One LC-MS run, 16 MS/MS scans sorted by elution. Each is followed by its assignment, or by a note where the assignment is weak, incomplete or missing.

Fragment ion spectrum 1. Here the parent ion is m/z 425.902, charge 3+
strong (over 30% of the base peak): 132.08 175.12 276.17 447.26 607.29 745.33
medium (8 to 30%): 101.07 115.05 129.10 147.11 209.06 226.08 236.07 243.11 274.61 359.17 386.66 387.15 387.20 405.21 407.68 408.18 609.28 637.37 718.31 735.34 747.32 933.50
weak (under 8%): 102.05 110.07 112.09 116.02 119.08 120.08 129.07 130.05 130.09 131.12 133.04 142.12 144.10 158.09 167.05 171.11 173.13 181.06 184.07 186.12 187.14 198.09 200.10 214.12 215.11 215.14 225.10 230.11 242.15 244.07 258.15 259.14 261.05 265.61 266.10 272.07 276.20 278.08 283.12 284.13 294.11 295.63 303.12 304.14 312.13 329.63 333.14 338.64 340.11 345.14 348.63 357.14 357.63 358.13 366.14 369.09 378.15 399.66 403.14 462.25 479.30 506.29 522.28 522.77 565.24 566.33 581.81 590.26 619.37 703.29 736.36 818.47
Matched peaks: 147.11 is y1 +K, 506.29 is y4 +K(+57.02)SS, 619.37 is y5 +L, 818.47 is y7 +AQ, 933.50 is y8 +D, 581.81 is y10++ +TQ, 215.14 is b2 +IT, 129.10 is y1-H2O, 130.09 is y1-NH3, 522.28 is y9-H2O++, 522.77 is y9-NH3++, 187.14 is a2, 101.07 is imm. Q
Call: ITQDAQLK(+57.02)SSK
Confidence in the match: 40%
Other possibilities: none in contention

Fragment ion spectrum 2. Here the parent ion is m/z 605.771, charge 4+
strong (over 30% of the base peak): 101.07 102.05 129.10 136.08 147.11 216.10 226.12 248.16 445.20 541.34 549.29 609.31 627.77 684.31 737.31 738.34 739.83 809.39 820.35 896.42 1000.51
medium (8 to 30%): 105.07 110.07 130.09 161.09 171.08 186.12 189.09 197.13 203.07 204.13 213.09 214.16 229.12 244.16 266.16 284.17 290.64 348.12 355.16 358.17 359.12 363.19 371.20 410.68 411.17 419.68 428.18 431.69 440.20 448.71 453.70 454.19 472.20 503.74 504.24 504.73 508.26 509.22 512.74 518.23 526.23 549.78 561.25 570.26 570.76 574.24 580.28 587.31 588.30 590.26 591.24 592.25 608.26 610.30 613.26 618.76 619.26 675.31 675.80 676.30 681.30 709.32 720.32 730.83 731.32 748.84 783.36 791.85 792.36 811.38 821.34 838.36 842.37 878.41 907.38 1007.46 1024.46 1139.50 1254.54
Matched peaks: 147.11 is y1 +K, 284.17 is y2 +H, 371.20 is y3 +S, 508.26 is y4 +H, 609.31 is y5 +T, 738.34 is y6 +E, 809.39 is y7 +A, 896.42 is y8 +S, 448.71 is y8++, 512.74 is y9++ +Q, 1139.50 is y10 +D, 570.26 is y10++, 1254.54 is y11 +D, 627.77 is y11++, 684.31 is y12++ +L, 791.85 is y14++ +SQ, 842.37 is y15++ +T, 358.17 is b3 +GK(+57.02)D, 445.20 is b4 +S, 608.26 is b5 +Y, 737.31 is b6 +E, 838.36 is b7 +T, 419.68 is b7++, 129.10 is y1-H2O, 130.09 is y1-NH3, 266.16 is y2-H2O, 792.36 is y7-NH3, 878.41 is y8-H2O, 440.20 is y8-NH3++, 1007.46 is y9-NH3, 503.74 is y9-H2O++, 504.24 is y9-NH3++, 561.25 is y10-H2O++, 618.76 is y11-H2O++, 619.26 is y11-NH3++, 675.31 is y12-H2O++, 675.80 is y12-NH3++, 739.83 is y13-NH3++, 226.12 is b2-NH3, 171.08 is b3-NH3++, 428.18 is b4-NH3, 590.26 is b5-H2O, 591.24 is b5-NH3, 820.35 is b7-H2O, 821.34 is b7-NH3, 410.68 is b7-H2O++, 411.17 is b7-NH3++, 907.38 is b8-H2O, 454.19 is b8-H2O++, 518.23 is b9-H2O++, 161.09 is internal TS-CO, 189.09 is internal TS, 203.07 is internal DS, 216.10 is internal SQ, 229.12 is internal LD, 359.12 is internal DDQ, 472.20 is internal QLDD, 101.07 is imm. Q, 102.05 is imm. E, 110.07 is imm. H, 136.08 is imm. Y
Call: GK(+57.02)DSYETSQLDDQSAETHSHK
Confidence in the match: 50%
Other possibilities: GKD(+57.02)SYETSQLDDQSAETHSHK (20%); (+57.02)-GKDSYETSQLDDQSAETHSHK (5%)
The doubt is over which residue is modified.

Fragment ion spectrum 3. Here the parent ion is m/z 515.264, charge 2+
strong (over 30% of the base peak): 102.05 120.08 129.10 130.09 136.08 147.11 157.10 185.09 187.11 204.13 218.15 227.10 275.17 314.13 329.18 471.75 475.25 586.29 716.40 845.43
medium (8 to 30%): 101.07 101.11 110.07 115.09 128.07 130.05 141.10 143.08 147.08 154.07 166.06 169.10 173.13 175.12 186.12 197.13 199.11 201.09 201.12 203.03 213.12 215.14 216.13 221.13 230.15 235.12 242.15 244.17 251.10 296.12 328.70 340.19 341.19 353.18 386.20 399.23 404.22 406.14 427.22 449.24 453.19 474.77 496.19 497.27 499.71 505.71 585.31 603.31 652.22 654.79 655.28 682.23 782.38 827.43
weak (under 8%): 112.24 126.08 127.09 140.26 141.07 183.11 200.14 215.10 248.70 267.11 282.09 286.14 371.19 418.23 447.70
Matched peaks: 147.11 is y1 +K, 218.15 is y2 +A, 404.22 is y3 +E(+57.02), 475.25 is y4 +A, 603.31 is y5 +Q, 716.40 is y6 +L, 845.43 is y7 +E, 471.75 is y8++ +P, 185.09 is b2 +SP, 314.13 is b3 +E, 427.22 is b4 +L, 129.10 is y1-H2O, 130.09 is y1-NH3, 200.14 is y2-H2O, 201.12 is y2-NH3, 386.20 is y3-H2O, 585.31 is y5-H2O, 586.29 is y5-NH3, 827.43 is y7-H2O, 296.12 is b3-H2O, 157.10 is a2, 286.14 is a3, 199.11 is internal PE-CO, 227.10 is internal PE, 242.15 is internal LQ, 340.19 is internal PEL, 353.18 is internal ELQ-H2O, 371.19 is internal ELQ, 101.07 is imm. Q, 101.11 is imm. K, 102.05 is imm. E
Call: SPELQAE(+57.02)AK
Confidence in the match: 70%
Other possibilities: none in contention

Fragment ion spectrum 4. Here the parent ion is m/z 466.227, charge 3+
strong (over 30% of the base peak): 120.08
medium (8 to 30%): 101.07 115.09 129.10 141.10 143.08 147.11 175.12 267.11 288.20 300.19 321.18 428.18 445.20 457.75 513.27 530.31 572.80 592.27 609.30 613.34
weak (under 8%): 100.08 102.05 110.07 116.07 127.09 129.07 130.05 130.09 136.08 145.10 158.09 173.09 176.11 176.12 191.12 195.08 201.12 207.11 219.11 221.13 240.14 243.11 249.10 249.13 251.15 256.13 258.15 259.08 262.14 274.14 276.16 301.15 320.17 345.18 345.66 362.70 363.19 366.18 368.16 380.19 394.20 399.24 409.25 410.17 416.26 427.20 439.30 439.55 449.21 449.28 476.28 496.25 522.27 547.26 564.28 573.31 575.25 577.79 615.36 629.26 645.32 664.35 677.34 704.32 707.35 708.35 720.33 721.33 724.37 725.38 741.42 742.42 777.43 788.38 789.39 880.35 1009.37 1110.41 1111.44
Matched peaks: 175.12 is y1 +R, 288.20 is y2 +L, 416.26 is y3 +Q, 530.31 is y4 +N, 677.34 is y5 +M(+15.99), 366.18 is y9+++, 301.15 is b2 +KD(+57.02), 445.20 is b4 +SG, 592.27 is b5 +F, 720.33 is b6 +Q, 158.09 is y1-NH3, 399.24 is y3-NH3, 513.27 is y4-NH3, 613.34 is y5-CH4SO, 427.20 is b4-H2O, 428.18 is b4-NH3, 575.25 is b5-NH3, 564.28 is a5, 101.07 is imm. Q, 120.08 is imm. F, 176.12 is y1 13C
Call: KD(+57.02)SGFQM(+15.99)NQLR
Confidence in the match: 35%
Other possibilities: (+57.02)-KDSGFQM(+15.99)NQLR (20%); K(+57.02)DSGFQM(+15.99)NQLR (20%)
The doubt is over which residue is modified.

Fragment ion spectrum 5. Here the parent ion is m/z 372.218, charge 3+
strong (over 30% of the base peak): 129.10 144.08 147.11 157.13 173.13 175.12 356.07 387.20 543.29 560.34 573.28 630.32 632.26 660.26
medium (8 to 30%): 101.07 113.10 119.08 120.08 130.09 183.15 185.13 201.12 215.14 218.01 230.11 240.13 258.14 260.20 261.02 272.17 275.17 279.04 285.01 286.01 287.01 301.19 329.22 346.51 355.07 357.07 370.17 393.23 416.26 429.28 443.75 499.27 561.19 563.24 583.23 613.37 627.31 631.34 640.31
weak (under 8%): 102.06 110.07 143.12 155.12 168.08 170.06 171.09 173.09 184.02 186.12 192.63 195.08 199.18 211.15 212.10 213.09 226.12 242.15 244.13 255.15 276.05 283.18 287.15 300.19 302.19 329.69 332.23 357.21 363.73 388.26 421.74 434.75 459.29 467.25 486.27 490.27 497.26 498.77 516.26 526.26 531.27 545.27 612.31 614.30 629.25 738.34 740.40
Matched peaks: 147.11 is y1 +K, 332.23 is y2 +K(+57.02), 429.28 is y3 +P, 215.14 is y3++, 300.19 is y5++ +GL, 516.26 is b4, 573.28 is b5 +G, 287.15 is b5++, 129.10 is y1-H2O, 130.09 is y1-NH3, 144.08 is b2-NH3++, 120.08 is imm. F
Call: FRPDGLPK(+57.02)K
Confidence in the match: 90%
Other possibilities: none in contention
Formula: C51H83N15O13; Matched intensity: 19%

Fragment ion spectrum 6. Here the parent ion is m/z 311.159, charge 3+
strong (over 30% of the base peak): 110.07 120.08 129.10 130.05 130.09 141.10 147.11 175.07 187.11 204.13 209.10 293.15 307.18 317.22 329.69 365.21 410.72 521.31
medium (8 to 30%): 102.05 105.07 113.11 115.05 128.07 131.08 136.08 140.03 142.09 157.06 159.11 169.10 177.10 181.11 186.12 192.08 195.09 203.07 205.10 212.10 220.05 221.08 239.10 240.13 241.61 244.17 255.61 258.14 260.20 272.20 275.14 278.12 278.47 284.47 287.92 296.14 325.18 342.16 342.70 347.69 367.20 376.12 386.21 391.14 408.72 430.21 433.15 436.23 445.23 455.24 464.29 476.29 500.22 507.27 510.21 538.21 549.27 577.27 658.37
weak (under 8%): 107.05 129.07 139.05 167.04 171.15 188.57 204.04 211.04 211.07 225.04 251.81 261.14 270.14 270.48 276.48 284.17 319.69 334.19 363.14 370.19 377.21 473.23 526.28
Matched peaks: 204.13 is y1 +K(+57.02), 317.22 is y2 +L, 159.11 is y2++, 464.29 is y3 +F, 521.31 is y4 +G, 658.37 is y5 +H, 329.69 is y5++, 365.21 is y6++ +A, 408.72 is y7++ +S, 203.07 is b2 +DS, 186.12 is y1-H2O, 187.11 is y1-NH3, 175.07 is a2, 278.12 is internal SAH-H2O, 296.14 is internal SAH, 342.16 is internal HGF, 455.24 is internal HGFL, 110.07 is imm. H, 120.08 is imm. F
Call: DSAHGFLK(+57.02)
Confidence in the match: 55%
Other possibilities: none in contention

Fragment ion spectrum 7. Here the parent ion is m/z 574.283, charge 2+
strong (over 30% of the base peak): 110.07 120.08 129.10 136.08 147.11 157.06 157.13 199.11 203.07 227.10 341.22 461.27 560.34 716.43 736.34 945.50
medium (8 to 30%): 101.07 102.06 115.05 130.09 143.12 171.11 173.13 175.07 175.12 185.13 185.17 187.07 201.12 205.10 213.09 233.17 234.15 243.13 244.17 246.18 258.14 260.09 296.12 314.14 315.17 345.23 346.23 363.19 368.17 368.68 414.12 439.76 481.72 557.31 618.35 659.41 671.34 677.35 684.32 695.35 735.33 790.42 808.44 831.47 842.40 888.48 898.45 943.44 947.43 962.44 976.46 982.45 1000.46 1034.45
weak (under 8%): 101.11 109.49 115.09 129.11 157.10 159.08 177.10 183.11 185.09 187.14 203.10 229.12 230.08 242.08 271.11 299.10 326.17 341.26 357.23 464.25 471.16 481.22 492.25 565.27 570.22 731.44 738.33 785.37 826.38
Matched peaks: 147.11 is y1 +K, 246.18 is y2 +V, 461.27 is y4 +SQ, 560.34 is y5 +V, 659.41 is y6 +V, 716.43 is y7 +G, 831.47 is y8 +D, 888.48 is y9 +G, 945.50 is y10 +G, 203.07 is b2 +SD, 260.09 is b3 +G, 129.10 is y1-H2O, 130.09 is y1-NH3, 464.25 is y10-H2O++, 242.08 is b3-H2O, 299.10 is b4-H2O, 414.12 is b5-H2O, 471.16 is b6-H2O, 570.22 is b7-H2O, 175.07 is a2, 565.27 is precursor-H2O++, 230.08 is internal DGG, 315.17 is internal VSQ, 101.07 is imm. Q, 101.11 is imm. K
Call: SDGGDGVVSQVK
Confidence in the match: 99%
Other possibilities: none in contention
Formula: C46H78N14O20; Matched intensity: 30%; Cleavage: one end was not made by the enzyme

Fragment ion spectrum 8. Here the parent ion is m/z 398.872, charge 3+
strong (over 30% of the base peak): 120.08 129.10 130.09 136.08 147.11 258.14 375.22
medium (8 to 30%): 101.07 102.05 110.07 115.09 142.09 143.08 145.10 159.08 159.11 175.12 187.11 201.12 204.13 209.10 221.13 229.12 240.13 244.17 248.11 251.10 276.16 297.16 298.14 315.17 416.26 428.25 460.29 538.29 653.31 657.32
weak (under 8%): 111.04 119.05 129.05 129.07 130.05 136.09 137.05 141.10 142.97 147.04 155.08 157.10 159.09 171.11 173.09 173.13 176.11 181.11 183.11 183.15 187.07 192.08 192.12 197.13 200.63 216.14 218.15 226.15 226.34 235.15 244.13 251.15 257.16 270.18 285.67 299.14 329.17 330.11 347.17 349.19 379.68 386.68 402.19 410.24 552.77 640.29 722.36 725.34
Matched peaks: 147.11 is y1 +K, 276.16 is y2 +E, 375.22 is y3 +V, 538.29 is y4 +Y, 653.31 is y5 +D, 315.17 is b2 +K(+58.01)Q, 428.25 is b3 +I, 657.32 is b5 +ND, 329.17 is b5++, 129.10 is y1-H2O, 130.09 is y1-NH3, 258.14 is y2-H2O, 297.16 is b2-H2O, 298.14 is b2-NH3, 410.24 is b3-H2O, 640.29 is b5-NH3, 402.19 is b6-NH3++, 159.11 is a1, 201.12 is internal VE-CO, 229.12 is internal VE, 101.07 is imm. Q, 102.05 is imm. E, 136.08 is imm. Y
Call: K(+58.01)QINDYVEK
Confidence in the match: 75%
Other possibilities: none in contention

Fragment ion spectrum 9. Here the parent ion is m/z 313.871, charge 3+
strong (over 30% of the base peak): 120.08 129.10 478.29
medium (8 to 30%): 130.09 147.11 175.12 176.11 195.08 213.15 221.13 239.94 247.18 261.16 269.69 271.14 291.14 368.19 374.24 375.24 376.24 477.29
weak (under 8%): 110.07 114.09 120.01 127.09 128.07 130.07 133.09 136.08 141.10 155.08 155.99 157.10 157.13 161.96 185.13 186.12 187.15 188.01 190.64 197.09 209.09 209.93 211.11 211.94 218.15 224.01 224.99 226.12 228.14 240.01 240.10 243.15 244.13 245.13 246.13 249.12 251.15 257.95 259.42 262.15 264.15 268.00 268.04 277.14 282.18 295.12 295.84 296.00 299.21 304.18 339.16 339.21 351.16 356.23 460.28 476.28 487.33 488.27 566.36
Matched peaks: 147.11 is y1 +K, 261.16 is y2 +N, 374.24 is y3 +L, 487.33 is y4 +L, 299.21 is b2 +LK(+57.02), 356.23 is b3 +G, 566.36 is b5 +PL, 129.10 is y1-H2O, 130.09 is y1-NH3, 243.15 is y2-H2O, 244.13 is y2-NH3, 282.18 is b2-NH3, 141.10 is b2-H2O++, 339.21 is b3-NH3
Call: LK(+57.02)GPLLNK
Confidence in the match: 60%
Other possibilities: (+57.02)-LKGPLLNK (15%)
The doubt is over which residue is modified.

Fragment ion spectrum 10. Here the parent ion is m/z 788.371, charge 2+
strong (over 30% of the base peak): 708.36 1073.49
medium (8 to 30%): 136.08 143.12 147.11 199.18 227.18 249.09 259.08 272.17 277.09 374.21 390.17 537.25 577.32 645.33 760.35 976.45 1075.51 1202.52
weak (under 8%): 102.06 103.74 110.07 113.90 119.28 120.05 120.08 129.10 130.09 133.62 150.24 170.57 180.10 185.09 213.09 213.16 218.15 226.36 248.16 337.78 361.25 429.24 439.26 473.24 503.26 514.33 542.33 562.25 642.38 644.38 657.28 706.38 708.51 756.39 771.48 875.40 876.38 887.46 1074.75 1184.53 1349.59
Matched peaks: 272.17 is y2 +PR, 645.33 is y6, 760.35 is y7 +D, 875.40 is y8 +D, 976.45 is y9 +T, 1073.49 is y10 +P, 537.25 is y10++, 1202.52 is y11 +E, 1349.59 is y12 +M(+15.99), 227.18 is b2 +LL, 374.21 is b3 +M(+15.99), 503.26 is b4 +E, 1184.53 is y11-H2O, 439.26 is b4-CH4SO, 199.18 is a2, 249.09 is internal M(+15.99)E-CO, 259.08 is internal M(+15.99)E-H2O, 277.09 is internal M(+15.99)E, 102.06 is imm. E
Call: LLM(+15.99)EPTDDGNTTPR
Confidence in the match: 99%
Other possibilities: none in contention
Formula: C64H106N18O26S; Matched intensity: 56%; Cleavage: one end was not made by the enzyme

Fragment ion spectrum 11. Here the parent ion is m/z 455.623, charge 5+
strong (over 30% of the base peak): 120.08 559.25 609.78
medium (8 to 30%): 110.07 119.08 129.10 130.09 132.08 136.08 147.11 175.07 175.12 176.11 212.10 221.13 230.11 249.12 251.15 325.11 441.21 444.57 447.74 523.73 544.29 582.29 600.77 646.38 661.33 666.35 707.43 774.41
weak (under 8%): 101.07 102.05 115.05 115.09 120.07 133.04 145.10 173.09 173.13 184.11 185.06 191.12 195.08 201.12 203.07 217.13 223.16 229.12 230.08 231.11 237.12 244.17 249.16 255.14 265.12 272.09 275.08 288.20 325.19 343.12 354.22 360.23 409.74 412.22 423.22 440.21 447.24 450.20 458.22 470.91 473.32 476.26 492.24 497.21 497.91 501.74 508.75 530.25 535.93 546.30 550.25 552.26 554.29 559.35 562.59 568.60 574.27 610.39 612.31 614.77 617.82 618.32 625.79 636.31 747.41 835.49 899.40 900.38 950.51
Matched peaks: 175.12 is y1 +R, 360.23 is y2 +K(+57.02), 473.32 is y3 +L, 707.43 is y5 +PH, 354.22 is y5++, 835.49 is y6 +Q, 950.51 is y7 +D, 544.29 is y8++ +H, 617.82 is y9++ +F, 412.22 is y9+++, 666.35 is y10++ +P, 444.57 is y10+++, 497.91 is y11+++ +C(+57.02), 535.93 is y12+++ +N, 574.27 is y13+++ +D, 230.11 is b2 +TQ, 441.21 is b4 +PN, 554.29 is b5 +L, 409.74 is y6-NH3++, 212.10 is b2-H2O, 325.19 is internal PNL, 440.21 is internal PNLD, 476.26 is internal QPHL, 101.07 is imm. Q, 110.07 is imm. H, 120.08 is imm. F, 133.04 is imm. C(cam), 618.32 is y9++ 13C
Call: TQPNLDNC(+57.02)PFHDQPHLK(+57.02)R
Confidence in the match: 90%
Other possibilities: none in contention
Formula: C97H148N32O30S; Matched intensity: 39%

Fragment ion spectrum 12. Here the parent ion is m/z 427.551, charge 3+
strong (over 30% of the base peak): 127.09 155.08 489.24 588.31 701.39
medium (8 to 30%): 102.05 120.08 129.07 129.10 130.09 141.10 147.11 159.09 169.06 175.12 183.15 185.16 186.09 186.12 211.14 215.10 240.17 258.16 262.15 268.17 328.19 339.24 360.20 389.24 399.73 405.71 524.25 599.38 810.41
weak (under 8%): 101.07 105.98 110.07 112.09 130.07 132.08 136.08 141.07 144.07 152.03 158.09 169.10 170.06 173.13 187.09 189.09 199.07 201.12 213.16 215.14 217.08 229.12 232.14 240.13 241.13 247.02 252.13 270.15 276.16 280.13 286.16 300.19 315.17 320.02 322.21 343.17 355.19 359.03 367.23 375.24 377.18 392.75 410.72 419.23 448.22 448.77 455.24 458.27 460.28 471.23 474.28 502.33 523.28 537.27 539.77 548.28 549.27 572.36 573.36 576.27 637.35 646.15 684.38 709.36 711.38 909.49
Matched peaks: 175.12 is y1 +R, 262.15 is y2 +S, 377.18 is y3 +D, 709.36 is y5 +K(+57.02)F, 355.19 is y5++, 810.41 is y6 +T, 405.71 is y6++, 909.49 is y7 +V, 455.24 is y7++, 548.28 is y8++ +W, 186.09 is b2 +GQ, 471.23 is b4 +WV, 539.77 is y8-NH3++, 169.06 is b2-NH3, 158.09 is a2, 101.07 is imm. Q, 112.09 is imm. R-NH3, 120.08 is imm. F, 159.09 is imm. W
Call: GQWVTK(+57.02)FDSR
Confidence in the match: 75%
Other possibilities: none in contention

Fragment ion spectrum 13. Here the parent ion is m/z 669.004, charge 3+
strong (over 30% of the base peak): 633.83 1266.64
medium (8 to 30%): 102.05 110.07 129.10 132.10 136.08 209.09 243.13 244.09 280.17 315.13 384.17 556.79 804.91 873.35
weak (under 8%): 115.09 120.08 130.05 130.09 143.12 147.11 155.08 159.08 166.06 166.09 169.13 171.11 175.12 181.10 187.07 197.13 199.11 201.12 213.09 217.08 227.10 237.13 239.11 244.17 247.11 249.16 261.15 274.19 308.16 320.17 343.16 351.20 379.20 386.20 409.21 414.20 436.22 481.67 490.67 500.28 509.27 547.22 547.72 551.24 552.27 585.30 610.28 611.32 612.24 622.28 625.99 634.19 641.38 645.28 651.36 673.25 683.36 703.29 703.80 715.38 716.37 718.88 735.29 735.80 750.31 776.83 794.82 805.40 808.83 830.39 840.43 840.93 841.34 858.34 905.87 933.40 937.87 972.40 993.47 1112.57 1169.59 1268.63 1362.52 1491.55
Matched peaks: 175.12 is y1 +R, 274.19 is y2 +V, 500.28 is y4 +PE, 715.38 is y7 +GSA, 830.39 is y8 +D, 1112.57 is y10 +PK(+57.02), 556.79 is y10++, 1169.59 is y11 +G, 585.30 is y11++, 1266.64 is y12 +P, 633.83 is y12++, 683.36 is y13++ +V, 718.88 is y14++ +A, 804.91 is y16++ +GD, 840.43 is y17++ +A, 625.99 is y19+++ +PV, 227.10 is b2 +EP, 386.20 is y3-NH3, 209.09 is b2-H2O, 308.16 is b3-H2O, 379.20 is b4-H2O, 436.22 is b5-H2O, 551.24 is b6-H2O, 622.28 is b7-H2O, 102.05 is a1, 199.11 is a2, 143.12 is internal VA-CO, 155.08 is internal PG, 159.08 is internal SA, 169.13 is internal PV-CO, 171.11 is internal VA, 187.07 is internal DA, 197.13 is internal PV, 244.09 is internal AGD, 315.13 is internal AGDA, 343.16 is internal VAGD, 351.20 is internal VPGP, 552.27 is internal PGPK(+57.02)D, 840.93 is y17++ 13C
Call: EPVAGDAVPGPK(+57.02)DGSAPEVR
Confidence in the match: 75%
Other possibilities: none in contention

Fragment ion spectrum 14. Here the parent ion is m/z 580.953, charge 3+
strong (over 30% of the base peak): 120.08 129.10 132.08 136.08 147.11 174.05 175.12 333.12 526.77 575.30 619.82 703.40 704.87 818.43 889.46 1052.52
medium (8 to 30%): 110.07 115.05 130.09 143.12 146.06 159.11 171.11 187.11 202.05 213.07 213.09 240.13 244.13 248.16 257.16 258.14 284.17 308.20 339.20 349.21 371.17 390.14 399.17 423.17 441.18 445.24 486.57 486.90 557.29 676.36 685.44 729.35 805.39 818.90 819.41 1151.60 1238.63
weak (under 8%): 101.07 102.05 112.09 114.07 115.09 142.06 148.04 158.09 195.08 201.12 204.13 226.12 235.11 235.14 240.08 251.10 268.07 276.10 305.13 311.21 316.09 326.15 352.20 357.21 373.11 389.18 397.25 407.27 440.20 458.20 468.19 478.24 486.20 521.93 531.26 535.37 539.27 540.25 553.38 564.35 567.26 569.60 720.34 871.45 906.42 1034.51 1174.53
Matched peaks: 147.11 is y1 +K, 248.16 is y2 +T, 349.21 is y3 +T, 575.30 is y5 +PE, 703.40 is y6 +K, 352.20 is y6++, 818.43 is y7 +D, 889.46 is y8 +A, 445.24 is y8++, 1052.52 is y9 +Y, 526.77 is y9++, 1151.60 is y10 +V, 1238.63 is y11 +S, 619.82 is y11++, 676.36 is y12++ +L, 704.87 is y13++ +G, 333.12 is b2 +NW(+31.99), 390.14 is b3 +G, 129.10 is y1-H2O, 130.09 is y1-NH3, 557.29 is y5-H2O, 871.45 is y8-H2O, 1034.51 is y9-H2O, 805.39 is y14-NH3++, 316.09 is b2-NH3, 373.11 is b3-NH3, 486.20 is b4-NH3, 305.13 is a2, 143.12 is internal GL-CO, 159.11 is internal SV-CO, 171.11 is internal GL, 187.11 is internal SV, 201.12 is internal LS, 235.11 is internal YA, 240.13 is internal GLS-H2O, 244.13 is internal DK, 258.14 is internal GLS, 276.10 is internal W(+31.99)G, 357.21 is internal GLSV, 389.18 is internal W(+31.99)GL, 102.05 is imm. E, 136.08 is imm. Y
Call: NW(+31.99)GLSVYADKPETTK
Confidence in the match: 90%
Other possibilities: none in contention
Formula: C77H117N19O27; Matched intensity: 61%

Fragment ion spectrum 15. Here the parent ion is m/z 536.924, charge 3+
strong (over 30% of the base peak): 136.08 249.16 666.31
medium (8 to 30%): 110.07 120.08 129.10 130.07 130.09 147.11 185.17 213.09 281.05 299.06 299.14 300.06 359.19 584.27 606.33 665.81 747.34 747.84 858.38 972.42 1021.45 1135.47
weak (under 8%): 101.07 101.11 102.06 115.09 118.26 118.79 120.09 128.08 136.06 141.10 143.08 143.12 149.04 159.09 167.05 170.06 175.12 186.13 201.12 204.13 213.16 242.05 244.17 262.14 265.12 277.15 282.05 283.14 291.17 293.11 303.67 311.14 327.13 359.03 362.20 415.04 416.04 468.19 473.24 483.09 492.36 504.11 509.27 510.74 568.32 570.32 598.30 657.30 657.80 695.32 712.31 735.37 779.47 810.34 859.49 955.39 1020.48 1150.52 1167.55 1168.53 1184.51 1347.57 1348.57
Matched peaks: 147.11 is y1 +K, 262.14 is y2 +D, 359.19 is y3 +P, 473.24 is y4 +N, 1020.48 is y8, 510.74 is y8++, 1167.55 is y9 +F, 584.27 is y9++, 665.81 is y10++ +Y, 747.34 is y11++ +Y, 277.15 is b2 +IY, 129.10 is y1-H2O, 130.09 is y1-NH3, 1150.52 is y9-NH3, 657.30 is y10-NH3++, 249.16 is a2, 213.09 is internal PD, 283.14 is internal YF-CO, 299.14 is internal YY-CO, 311.14 is internal YF, 327.13 is internal YY, 101.11 is imm. K, 102.06 is imm. E, 120.08 is imm. F, 136.08 is imm. Y, 666.31 is y10++ 13C, 747.84 is y11++ 13C
Call: IYYFFREDNPDK selected as M+2
Confidence in the match: 99%
Other possibilities: none in contention
Formula: C76H103N17O22; Matched intensity: 57%

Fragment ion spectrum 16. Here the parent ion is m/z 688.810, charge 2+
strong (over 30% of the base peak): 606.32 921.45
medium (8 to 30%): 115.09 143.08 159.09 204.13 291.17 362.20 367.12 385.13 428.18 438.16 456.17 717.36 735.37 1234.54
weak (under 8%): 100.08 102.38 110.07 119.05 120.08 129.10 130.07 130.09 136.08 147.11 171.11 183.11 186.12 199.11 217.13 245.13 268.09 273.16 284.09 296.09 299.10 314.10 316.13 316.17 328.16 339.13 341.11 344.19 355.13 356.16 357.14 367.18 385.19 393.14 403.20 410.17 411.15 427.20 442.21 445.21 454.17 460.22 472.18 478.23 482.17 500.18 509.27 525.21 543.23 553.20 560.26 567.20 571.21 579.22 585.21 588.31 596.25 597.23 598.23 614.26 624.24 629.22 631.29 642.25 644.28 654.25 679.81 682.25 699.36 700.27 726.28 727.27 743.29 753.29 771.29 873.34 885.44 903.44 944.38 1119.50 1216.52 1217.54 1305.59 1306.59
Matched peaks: 147.11 is y1 +K, 204.13 is y2 +G, 291.17 is y3 +S, 362.20 is y4 +A, 509.27 is y5 +F, 606.32 is y6 +P, 735.37 is y7 +E, 921.45 is y8 +W, 1119.50 is y10 +D(-18.01)T, 560.26 is y10++, 1234.54 is y11 +D, 143.08 is b2 +AA, 355.13 is b4 +DD(-18.01), 456.17 is b5 +T, 642.25 is b6 +W, 771.29 is b7 +E, 129.10 is y1-H2O, 130.09 is y1-NH3, 186.12 is y2-H2O, 273.16 is y3-H2O, 344.19 is y4-H2O, 588.31 is y6-H2O, 717.36 is y7-H2O, 903.44 is y8-H2O, 1216.52 is y11-H2O, 644.28 is y12-H2O++, 438.16 is b5-H2O, 624.24 is b6-H2O, 753.29 is b7-H2O, 115.09 is a2, 428.18 is a5, 614.26 is a6, 679.81 is precursor-H2O++, 217.13 is internal PF-CO, 245.13 is internal PF, 284.09 is internal ADD(-18.01), 296.09 is internal DD(-18.01)T-H2O, 314.10 is internal DD(-18.01)T, 316.13 is internal WE, 316.17 is internal PFA, 385.13 is internal ADD(-18.01)T, 403.20 is internal PFAS, 445.21 is internal EPFA, 460.22 is internal PFASG, 500.18 is internal DD(-18.01)TW, 120.08 is imm. F, 159.09 is imm. W
Call: AADD(-18.01)TWEPFASGK
Confidence in the match: 60%
Other possibilities: AADDT(-18.01)WEPFASGK (20%); AAD(-18.01)DTWEPFASGK (10%)
The doubt is over which residue is modified.

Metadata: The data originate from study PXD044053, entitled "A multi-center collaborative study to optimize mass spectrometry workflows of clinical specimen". The sample comes from Homo sapiens. Round-robin benchmarking of clinical proteomics workflows: six laboratories analysed the same pooled human plasma and cerebrospinal fluid samples with their own best-practice sample preparation and LC-MS setups, in two rounds before and after sharing protocols. Workflows were compared for identifications, data completeness, retention time and quantitative precision, and inter-laboratory reproducibility. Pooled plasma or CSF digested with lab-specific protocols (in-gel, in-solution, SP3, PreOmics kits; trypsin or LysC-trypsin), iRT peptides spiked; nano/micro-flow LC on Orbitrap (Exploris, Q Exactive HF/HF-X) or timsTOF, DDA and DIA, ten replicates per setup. The proteins had been digested by trypsin. Spectra were acquired by HCD fragmentation.